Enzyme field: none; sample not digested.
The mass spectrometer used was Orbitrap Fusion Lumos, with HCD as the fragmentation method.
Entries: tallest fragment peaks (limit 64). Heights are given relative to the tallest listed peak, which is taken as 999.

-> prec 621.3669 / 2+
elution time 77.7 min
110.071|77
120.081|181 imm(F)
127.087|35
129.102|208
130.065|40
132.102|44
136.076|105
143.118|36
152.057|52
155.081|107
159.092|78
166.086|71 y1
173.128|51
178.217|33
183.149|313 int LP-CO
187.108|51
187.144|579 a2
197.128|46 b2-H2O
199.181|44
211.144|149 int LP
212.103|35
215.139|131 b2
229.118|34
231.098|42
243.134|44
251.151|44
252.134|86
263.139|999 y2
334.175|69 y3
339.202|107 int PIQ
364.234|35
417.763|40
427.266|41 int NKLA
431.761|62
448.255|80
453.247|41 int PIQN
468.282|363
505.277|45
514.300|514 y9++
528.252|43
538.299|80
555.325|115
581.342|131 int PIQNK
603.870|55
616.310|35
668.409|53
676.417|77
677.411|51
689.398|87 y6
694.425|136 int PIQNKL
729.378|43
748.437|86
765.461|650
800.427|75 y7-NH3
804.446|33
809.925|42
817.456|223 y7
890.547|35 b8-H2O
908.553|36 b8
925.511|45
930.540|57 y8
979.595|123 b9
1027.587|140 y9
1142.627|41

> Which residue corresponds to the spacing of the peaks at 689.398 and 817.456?
Gap: 128.058 | Match: glutamine (Q) | Residue mass: 128.059

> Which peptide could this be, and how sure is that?
1) TLPIQNKLAPF [secure, 99%]

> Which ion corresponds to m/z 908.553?
Assignment for m/z 908.553: b8, i.e. the first 8 residues (TLPIQNKL), charge 1+.

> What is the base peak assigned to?
The signal at m/z 263.139 is annotated y2: the last 2 residues (PF), charge 1+.

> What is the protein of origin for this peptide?
Ferrochelatase, mitochondrial (FECH, P22830), residues 100 to 110.